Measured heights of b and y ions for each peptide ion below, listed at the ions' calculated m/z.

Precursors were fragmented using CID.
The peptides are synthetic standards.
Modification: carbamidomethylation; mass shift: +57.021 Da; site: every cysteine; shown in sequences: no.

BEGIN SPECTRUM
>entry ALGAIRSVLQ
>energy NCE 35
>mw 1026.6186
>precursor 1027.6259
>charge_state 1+
#,M/Z,INTENSITY,Annotation
1,313.187,82,b4
2,359.229,1,y3
3,426.271,94,b5
4,446.261,3,y4
5,582.372,602,b6
6,602.362,113,y5
7,669.404,255,b7
8,715.446,101,y6
9,768.473,264,b8
10,786.483,81,y7
11,843.505,163,y8
12,881.557,999,b9
13,956.589,49,y9
END SPECTRUM

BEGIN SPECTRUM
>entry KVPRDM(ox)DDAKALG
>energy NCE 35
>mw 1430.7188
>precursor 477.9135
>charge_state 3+
#,M/Z,INTENSITY,Annotation
1,163.115,4,b3²⁺
2,189.123,18,y2
3,228.171,38,b2
4,230.150,2,y5²⁺
5,241.166,4,b4²⁺
6,260.160,24,y3
7,298.679,17,b5²⁺
8,325.223,4,b3
9,345.177,14,y7²⁺
10,372.197,9,b6²⁺
11,388.255,14,y4
12,418.695,23,y8²⁺
13,429.711,55,b7²⁺
14,459.293,158,y5
15,481.325,4,b4
16,487.224,27,b8²⁺
17,522.743,35,b9²⁺
18,574.320,54,y6
19,586.790,133,b10²⁺
20,596.352,30,b5
21,602.785,999,y11²⁺
22,622.309,80,b11²⁺
23,652.319,366,y12²⁺
24,678.851,147,b12²⁺
25,689.346,8,y7
26,743.387,5,b6
27,836.382,16,y8
28,858.414,3,b7
29,951.409,3,y9
30,973.441,3,b8
31,1044.478,4,b9
END SPECTRUM

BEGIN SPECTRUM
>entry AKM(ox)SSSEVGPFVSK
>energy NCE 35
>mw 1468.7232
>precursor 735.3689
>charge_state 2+
#,M/Z,INTENSITY,Annotation
1,234.145,138,y2
2,333.213,97,y3
3,347.175,96,b3
4,367.216,2,y7²⁺
5,369.160,8,b7²⁺
6,434.207,63,b4
7,447.205,6,b9²⁺
8,475.253,12,y9²⁺
9,480.282,31,y4
10,518.769,5,y10²⁺
11,521.239,100,b5
12,562.285,10,y11²⁺
13,569.266,44,b11²⁺
14,577.334,335,y5
15,608.271,81,b6
16,618.800,45,b12²⁺
17,634.356,999,y6
18,662.316,56,b13²⁺
19,699.850,132,y13²⁺
20,836.382,444,b8
21,862.467,205,y8
22,893.403,176,b9
23,949.499,413,y9
24,990.456,21,b10
25,1036.531,285,y10
26,1123.563,687,y11
27,1137.525,115,b11
28,1236.593,356,b12
29,1270.598,572,y12
30,1323.625,86,b13
END SPECTRUM